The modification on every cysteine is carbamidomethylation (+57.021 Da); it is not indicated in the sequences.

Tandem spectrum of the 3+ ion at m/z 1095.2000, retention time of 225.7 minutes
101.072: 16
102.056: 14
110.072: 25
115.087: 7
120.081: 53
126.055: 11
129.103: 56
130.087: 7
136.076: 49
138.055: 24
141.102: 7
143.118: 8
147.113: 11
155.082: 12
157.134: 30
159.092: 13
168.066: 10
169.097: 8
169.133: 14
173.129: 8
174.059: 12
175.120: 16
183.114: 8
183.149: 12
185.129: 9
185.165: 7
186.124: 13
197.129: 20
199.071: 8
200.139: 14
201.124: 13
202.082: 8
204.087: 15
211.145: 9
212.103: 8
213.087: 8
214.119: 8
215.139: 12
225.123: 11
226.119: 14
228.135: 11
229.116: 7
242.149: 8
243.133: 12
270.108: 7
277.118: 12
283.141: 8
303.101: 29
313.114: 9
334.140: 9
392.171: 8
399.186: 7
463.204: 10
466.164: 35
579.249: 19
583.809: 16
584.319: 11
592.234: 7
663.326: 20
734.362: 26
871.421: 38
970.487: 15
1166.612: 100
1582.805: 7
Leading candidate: AIGGSENFYSVFEGELSDTIPVVHASIAGCR at M+1 [high, 90%]
Modifications: only the fixed ones
Elemental formula: C144H220N38O48S
Monoisotopic mass: 3281.5663 Da
Bond coverage: 11 of 30
Order not fixed by the main ion series: A1-I2, G4-L16, S17-I20, P21-V22, S26-I27, G29-C30
Explained peaks: y1 (175.12) | y3 (392.17) | y4 (463.20) | y6 (663.33) | y7 (734.36) | y8 (871.42) | y9 (970.49) | y11 (1166.61) | y11++ (583.81) | y15 (1582.81) | b2 (185.13) | b3 (242.15) | a2 (157.13) | int PV-CO (169.13) | int LS-CO (173.13) | int LS-H2O (183.11) | int IP-CO (183.15) | int PV (197.13) | int LS (201.12) | int GGS (202.08) | int IP (211.15) | int TI (215.14) | int EL-H2O (225.12) | int IGG (228.14) | int EL (243.13) | int FE (277.12) | int FEG (334.14) | Imm-E (102.06) | Imm-H (110.07) | Imm-F (120.08) | Imm-Y (136.08)

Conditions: Source organism: Homo sapiens. Sample details: material: peripheral blood mononuclear cells; treatment: inflammatory stimulation plus dexamethasone; extract: cytoplasmic proteins. Fragment ions were generated by HCD.